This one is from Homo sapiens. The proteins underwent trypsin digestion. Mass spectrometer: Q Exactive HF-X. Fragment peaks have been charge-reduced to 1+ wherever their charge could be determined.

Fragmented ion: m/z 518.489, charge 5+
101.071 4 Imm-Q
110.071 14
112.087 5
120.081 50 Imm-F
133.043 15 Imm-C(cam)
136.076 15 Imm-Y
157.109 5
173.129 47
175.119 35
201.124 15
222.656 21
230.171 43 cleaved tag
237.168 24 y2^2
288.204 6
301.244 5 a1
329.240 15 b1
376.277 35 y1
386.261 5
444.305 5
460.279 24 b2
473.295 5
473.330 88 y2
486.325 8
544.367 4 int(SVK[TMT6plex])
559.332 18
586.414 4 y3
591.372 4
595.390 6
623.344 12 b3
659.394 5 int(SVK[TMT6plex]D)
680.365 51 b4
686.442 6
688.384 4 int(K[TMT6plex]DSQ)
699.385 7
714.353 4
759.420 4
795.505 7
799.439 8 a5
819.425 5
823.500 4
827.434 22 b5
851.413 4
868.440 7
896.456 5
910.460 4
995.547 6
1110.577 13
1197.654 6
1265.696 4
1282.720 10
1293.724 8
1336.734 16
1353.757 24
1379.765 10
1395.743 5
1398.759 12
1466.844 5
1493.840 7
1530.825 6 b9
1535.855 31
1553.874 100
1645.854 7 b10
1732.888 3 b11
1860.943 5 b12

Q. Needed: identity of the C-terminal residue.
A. Lysine, symbol K.

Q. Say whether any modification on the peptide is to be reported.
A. Yes: a TMT 6/10/11-plex tag on the N-terminus, carbamidomethylation on C6, a TMT 6/10/11-plex tag on K9 and a TMT 6/10/11-plex tag on K17.

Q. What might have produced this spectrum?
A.
1. [TMT6plex]-VMYGFC[Carbamidomethyl]SVK[TMT6plex]DSQAALPK[TMT6plex] (secure)

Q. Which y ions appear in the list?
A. y1, y2 and y3.